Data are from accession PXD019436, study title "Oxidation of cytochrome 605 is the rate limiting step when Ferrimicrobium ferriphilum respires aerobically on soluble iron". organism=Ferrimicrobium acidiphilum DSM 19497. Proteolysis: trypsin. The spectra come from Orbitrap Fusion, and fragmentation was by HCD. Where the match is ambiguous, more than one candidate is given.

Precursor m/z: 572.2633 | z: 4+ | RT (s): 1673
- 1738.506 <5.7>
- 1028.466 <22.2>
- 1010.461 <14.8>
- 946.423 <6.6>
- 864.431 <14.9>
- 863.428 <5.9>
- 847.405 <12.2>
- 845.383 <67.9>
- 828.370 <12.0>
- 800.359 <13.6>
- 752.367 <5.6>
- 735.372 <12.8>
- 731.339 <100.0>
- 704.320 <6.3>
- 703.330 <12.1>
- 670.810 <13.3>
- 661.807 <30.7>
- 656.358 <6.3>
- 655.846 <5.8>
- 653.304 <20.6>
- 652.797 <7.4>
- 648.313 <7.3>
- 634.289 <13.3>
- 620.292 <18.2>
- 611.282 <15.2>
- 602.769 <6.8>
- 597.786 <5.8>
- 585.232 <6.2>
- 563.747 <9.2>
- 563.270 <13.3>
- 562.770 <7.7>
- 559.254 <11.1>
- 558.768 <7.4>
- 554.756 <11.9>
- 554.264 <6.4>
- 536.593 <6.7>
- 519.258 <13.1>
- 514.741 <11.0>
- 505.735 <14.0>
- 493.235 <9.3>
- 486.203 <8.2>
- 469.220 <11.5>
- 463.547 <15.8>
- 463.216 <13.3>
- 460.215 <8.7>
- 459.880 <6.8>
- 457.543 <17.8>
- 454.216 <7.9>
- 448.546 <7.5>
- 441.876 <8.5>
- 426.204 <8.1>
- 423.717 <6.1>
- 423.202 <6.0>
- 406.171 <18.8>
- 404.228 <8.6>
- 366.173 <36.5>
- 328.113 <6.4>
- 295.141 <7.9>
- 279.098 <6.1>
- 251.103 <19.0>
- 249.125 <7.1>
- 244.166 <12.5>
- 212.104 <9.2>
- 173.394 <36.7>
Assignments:
  404.228 y3 +WAK
  519.258 y4 +D
  634.289 y5 +D
  731.339 y6 +P
  366.173 y6^2
  845.383 y7 +N
  946.423 y8 +T
  800.359 b6
  1028.466 b8 +DL
  514.741 b8^2
  563.270 b9^2 +P
  620.292 b10^2 +N
  670.810 b11^2 +T
  653.304 b5-H2O
  1010.461 b8-H2O
  505.735 b8-H2O^2
  554.264 b9-H2O^2
  554.756 b9-NH3^2
  611.282 b10-H2O^2
  661.807 b11-H2O^2
  249.125 a2
  212.104 int(PN)
  328.113 int(PDD)
  585.232 int(PDDWA)
Candidates, best first:
1. EFKEHEDLPNTTNPDDWAK: 0.99
Chemical formula: C100H144N26O36
Precursor error: +0.2 ppm
Bond coverage: 10 of 18
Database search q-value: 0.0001
Order not shown by the fragments: E1-E6, D7-L8, W17-K19